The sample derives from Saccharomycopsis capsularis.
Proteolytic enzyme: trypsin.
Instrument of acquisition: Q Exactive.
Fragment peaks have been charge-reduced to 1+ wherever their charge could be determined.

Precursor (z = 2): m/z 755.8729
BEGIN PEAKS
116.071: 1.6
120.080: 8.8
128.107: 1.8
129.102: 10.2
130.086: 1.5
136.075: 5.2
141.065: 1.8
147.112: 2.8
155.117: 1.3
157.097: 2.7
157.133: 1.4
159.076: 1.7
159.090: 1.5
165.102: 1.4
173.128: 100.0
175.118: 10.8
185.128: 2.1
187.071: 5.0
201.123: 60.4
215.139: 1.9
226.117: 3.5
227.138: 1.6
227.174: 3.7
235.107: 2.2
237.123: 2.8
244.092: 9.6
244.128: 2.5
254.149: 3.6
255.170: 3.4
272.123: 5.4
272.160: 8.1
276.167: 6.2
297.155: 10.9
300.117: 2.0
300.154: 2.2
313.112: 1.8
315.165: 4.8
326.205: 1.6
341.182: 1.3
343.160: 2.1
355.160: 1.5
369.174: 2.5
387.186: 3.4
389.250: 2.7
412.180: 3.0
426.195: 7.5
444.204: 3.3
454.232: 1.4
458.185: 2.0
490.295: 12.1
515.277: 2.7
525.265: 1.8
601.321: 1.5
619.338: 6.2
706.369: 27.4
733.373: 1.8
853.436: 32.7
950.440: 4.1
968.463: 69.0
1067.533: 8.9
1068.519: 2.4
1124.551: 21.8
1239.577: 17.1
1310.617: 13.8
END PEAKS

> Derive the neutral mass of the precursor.
The neutral mass is 1509.731 Da, from (m/z − 1.00728) × 2.

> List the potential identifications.
SLADGVDFSETLTR, 99%

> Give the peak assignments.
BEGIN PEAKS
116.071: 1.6 [?]
120.080: 8.8 [F immonium]
128.107: 1.8 [?]
129.102: 10.2 [internal-GV-CO]
130.086: 1.5 [?]
136.075: 5.2 [?]
141.065: 1.8 [?]
147.112: 2.8 [?]
155.117: 1.3 [?]
157.097: 2.7 [internal-GV]
157.133: 1.4 [internal-LA-CO]
159.076: 1.7 [internal-AD-CO]
159.090: 1.5 [?]
165.102: 1.4 [?]
173.128: 100.0 [a2]
175.118: 10.8 [y1]
185.128: 2.1 [internal-LA]
187.071: 5.0 [internal-AD]
201.123: 60.4 [b2]
215.139: 1.9 [internal-TL]
226.117: 3.5 [?]
227.138: 1.6 [?]
227.174: 3.7 [?]
235.107: 2.2 [internal-FS]
237.123: 2.8 [?]
244.092: 9.6 [internal-ADG]
244.128: 2.5 [?]
254.149: 3.6 [b3-H2O]
255.170: 3.4 [?]
272.123: 5.4 [internal-DGV]
272.160: 8.1 [b3]
276.167: 6.2 [y2]
297.155: 10.9 [?]
300.117: 2.0 [?]
300.154: 2.2 [internal-LAD]
313.112: 1.8 [?]
315.165: 4.8 [?]
326.205: 1.6 [?]
341.182: 1.3 [?]
343.160: 2.1 [internal-ADGV]
355.160: 1.5 [?]
369.174: 2.5 [b4-H2O]
387.186: 3.4 [b4]
389.250: 2.7 [y3]
412.180: 3.0 [?]
426.195: 7.5 [b5-H2O]
444.204: 3.3 [b5]
454.232: 1.4 [?]
458.185: 2.0 [?]
490.295: 12.1 [y4]
515.277: 2.7 [?]
525.265: 1.8 [b6-H2O]
601.321: 1.5 [y5-H2O]
619.338: 6.2 [y5]
706.369: 27.4 [y6]
733.373: 1.8 [?]
853.436: 32.7 [y7]
950.440: 4.1 [?]
968.463: 69.0 [y8]
1067.533: 8.9 [y9]
1068.519: 2.4 [?]
1124.551: 21.8 [y10]
1239.577: 17.1 [y11]
1310.617: 13.8 [y12]
END PEAKS

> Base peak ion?
m/z 173.128 is assigned as a2, that is, the first 2 residues (SL), charge 1+, minus CO.

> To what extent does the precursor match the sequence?
By calculation the m/z is 755.8728, which means an error of +0.1 ppm.